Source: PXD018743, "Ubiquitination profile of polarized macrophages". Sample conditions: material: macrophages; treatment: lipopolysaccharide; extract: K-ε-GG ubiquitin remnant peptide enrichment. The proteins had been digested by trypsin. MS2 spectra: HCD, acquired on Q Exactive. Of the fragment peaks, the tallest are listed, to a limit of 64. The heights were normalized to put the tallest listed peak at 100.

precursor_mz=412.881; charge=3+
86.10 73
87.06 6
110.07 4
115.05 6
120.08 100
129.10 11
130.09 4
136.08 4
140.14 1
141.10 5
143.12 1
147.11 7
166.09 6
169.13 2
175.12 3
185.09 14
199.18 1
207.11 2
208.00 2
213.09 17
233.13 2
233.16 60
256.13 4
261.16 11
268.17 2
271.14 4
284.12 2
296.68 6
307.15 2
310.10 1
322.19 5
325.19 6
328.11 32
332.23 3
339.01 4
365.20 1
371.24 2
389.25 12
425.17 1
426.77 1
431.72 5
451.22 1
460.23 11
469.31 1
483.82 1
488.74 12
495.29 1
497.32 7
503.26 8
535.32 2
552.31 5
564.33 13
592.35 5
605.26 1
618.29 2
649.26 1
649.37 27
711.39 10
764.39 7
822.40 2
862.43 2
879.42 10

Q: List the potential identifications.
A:
* LFPDDPYK(gg)K - near certain

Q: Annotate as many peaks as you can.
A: 147.11 -> y_1, 389.25 -> y_2, 552.31 -> y_3, 649.37 -> y_4, 325.19 -> y_4 2+, 764.39 -> y_5, 879.42 -> y_6, 488.74 -> y_7 2+, 261.16 -> b_2, 129.10 -> y_1-H2O, 130.09 -> y_1-NH3, 371.24 -> y_2-H2O, 233.16 -> a_2, 185.09 -> int PD-CO, 213.09 -> int PD, 328.11 -> int PDD, 425.17 -> int PDDP, 503.26 -> int PYK(gg), 618.29 -> int DPYK(gg), 86.10 -> imm. L/I, 120.08 -> imm. F, 136.08 -> imm. Y

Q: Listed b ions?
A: b2.